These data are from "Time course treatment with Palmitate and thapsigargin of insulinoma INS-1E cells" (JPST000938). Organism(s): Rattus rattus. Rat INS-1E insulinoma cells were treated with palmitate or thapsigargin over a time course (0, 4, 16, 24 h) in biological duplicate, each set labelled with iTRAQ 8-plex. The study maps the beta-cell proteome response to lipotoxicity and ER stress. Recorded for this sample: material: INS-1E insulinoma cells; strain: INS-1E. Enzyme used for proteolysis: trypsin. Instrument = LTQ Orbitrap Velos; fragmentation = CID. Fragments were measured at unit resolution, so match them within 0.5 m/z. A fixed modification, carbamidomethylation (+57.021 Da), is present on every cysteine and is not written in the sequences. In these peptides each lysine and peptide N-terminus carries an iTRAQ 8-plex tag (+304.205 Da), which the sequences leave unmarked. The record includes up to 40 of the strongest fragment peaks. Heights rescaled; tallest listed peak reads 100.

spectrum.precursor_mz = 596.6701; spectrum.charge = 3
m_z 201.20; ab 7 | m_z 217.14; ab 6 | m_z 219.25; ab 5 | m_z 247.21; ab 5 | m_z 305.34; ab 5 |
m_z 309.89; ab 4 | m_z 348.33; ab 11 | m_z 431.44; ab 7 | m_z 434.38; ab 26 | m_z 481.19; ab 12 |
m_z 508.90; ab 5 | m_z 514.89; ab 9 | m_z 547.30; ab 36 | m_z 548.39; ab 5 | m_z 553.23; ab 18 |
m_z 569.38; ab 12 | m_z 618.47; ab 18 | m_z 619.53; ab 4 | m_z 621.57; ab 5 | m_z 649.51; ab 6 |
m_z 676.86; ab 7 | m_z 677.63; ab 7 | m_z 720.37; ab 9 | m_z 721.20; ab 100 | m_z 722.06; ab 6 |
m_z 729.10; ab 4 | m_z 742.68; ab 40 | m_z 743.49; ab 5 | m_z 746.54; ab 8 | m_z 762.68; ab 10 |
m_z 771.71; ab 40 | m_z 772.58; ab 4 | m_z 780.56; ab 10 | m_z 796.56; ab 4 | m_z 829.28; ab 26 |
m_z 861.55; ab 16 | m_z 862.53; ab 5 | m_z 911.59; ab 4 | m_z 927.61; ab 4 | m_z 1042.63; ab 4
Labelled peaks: y2 +DL 247.21 | y3 +T 348.33 | y4 +K 780.56 | y5 +F 927.61 | y6 +D 1042.63 | y8²⁺ +AQ 621.57 | b1 +E 434.38 | b2 +I 547.30 | b3 +A 618.47 | b4 +Q 746.54 | b5 +D 861.55 | b5²⁺ 431.44 | b7²⁺ +FK 721.20 | b8²⁺ +T 771.71 | b9²⁺ +D 829.28 | b8-H2O²⁺ 762.68 | b2 isotope 548.39 | b3 isotope 619.53 | b5 isotope 862.53
Sequence: EIAQDFKTDL
Assignment confidence: firm
PTMs: only the fixed ones
Share of listed intensity explained: 65%